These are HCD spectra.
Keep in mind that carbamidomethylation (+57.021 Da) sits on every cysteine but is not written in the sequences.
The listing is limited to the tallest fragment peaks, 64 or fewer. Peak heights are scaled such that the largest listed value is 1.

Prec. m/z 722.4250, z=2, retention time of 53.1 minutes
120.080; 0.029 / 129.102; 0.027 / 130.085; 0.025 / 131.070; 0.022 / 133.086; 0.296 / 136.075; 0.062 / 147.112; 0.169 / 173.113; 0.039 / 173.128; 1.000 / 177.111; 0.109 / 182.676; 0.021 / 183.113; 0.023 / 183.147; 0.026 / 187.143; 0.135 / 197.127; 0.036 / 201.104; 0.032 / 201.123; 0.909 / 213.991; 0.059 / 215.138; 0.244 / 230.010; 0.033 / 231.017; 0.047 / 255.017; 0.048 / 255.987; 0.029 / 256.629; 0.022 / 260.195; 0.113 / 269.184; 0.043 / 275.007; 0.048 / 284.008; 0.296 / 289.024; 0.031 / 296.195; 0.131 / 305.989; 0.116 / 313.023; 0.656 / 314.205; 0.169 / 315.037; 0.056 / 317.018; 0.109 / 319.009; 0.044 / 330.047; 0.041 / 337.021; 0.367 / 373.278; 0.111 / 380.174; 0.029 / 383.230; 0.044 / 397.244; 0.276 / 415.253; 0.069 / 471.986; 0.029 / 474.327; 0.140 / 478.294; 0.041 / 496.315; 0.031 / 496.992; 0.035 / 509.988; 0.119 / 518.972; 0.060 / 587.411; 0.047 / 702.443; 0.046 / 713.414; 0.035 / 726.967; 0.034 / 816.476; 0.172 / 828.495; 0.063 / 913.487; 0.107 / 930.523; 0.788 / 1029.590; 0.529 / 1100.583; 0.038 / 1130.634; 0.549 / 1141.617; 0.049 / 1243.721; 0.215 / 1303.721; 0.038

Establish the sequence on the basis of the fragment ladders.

The uncharged mass of the precursor at m/z 722.4250 (2+) is 1442.835 Da.

The y ladder begins at 19.018 (water plus a proton) and is read from the C-terminus:
y1 147.112: +128.094 = K
y2 260.195: +113.083 = L/I
y3 373.278: +113.083 = L/I
y4 474.327: +101.049 = T
y5 587.411: +113.084 = L/I
y6 702.443: +115.032 = D
y7 816.476: +114.033 = N
y8 930.523: +114.047 = N
y9 1029.590: +99.067 = V
y10 1130.634: +101.044 = T
y11 1243.721: +113.087 = L/I
From the final y ion to the full peptide (MH+): 200.12 = a gap (could be L/I + S, or T + V, in either order)

b ions in order from the N-terminus, measured from a proton (1.007):
b2 201.123: +200.116 = a gap (could be L/I + S, or T + V, in either order)
b3 314.205: +113.082 = L/I
b4 415.253: +101.048 = T

From these steps alone: [200.116 Da]LTVNNDLTLLK. L is written for L/I.

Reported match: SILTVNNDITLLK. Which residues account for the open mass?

SI accounts for the 200.116 gap (calc. 200.116).
The peptide's calculated mass is 1442.834 Da.

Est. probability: 0.99
Annotated peaks:
y1-H2O	129.102
y1-NH3	130.085
y1	147.112
a2	173.128
b2-H2O	183.113
int. LT-CO	187.143
int. LT-H2O	197.127
b2	201.123
int. LT	215.138
y2	260.195
b3-H2O	296.195
b3	314.205
y3	373.278
b4-H2O	397.244
b4	415.253
y4	474.327
b5-H2O	496.315
y5	587.411
y6	702.443
precursor-H2O^2	713.414
y7	816.476
y8-NH3	913.487
y8	930.523
y9	1029.590
y10	1130.634
y11	1243.721